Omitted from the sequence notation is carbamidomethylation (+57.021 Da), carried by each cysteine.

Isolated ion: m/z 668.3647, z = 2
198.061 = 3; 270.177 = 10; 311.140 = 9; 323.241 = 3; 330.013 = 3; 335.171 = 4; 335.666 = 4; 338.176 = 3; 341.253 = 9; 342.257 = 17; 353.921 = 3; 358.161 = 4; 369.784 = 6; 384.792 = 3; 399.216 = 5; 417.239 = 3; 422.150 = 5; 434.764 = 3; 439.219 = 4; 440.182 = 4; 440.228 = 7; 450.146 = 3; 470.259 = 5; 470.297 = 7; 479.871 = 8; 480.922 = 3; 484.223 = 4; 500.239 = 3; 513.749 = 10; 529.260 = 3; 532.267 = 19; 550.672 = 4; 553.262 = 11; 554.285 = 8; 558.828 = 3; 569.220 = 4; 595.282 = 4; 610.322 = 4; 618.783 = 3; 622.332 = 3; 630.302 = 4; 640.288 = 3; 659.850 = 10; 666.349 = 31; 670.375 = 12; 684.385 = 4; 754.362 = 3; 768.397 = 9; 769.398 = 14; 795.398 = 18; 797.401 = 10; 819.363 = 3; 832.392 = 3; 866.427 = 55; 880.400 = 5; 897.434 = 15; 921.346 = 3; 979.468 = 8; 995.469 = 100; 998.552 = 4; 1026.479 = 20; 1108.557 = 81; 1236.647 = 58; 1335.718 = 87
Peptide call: VKLEAEINTYR, 0.99
Modifications: none | Chemical formula: C59H98N16O19 | Precursor mass error: -3.4 ppm | Intensity explained: 64% | Backbone bonds with an ion: 9 of 10 | Organism: Bos taurus | Measured neutral mass: 1334.715 Da | Order not shown by the fragments: Y10-R11
Assigned peaks:
y8: 995.469
precursor: 1335.718
y9: 1108.557
y10: 1236.647
y7: 866.427
y5: 666.349
y6: 795.398
b6: 670.375
y4: 553.262
precursor-17^2: 659.850
b3: 341.253
b4: 470.297
y3: 439.219
y10-17^2: 610.322
b9: 998.552
y2: 338.176
b3-18: 323.241
Probably mixed in: FYEEVHDLER/2 at m/z 668.81, with y3 417.239, y4 532.267, b4 569.220, y6 768.397, y7 897.434, y8 1026.479

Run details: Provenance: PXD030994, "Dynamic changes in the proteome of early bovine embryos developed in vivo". Origin (species): Bos taurus. The study follows proteome changes across preimplantation development of bovine embryos produced in vivo in superovulated, inseminated donor cows. Pools of embryos at successive stages (8-12 cell, morula, compact morula, blastocyst in these runs) were compared by label-free spectral counting, with pairwise comparisons between consecutive stages. The protease here was trypsin. Instrument | timsTOF Pro.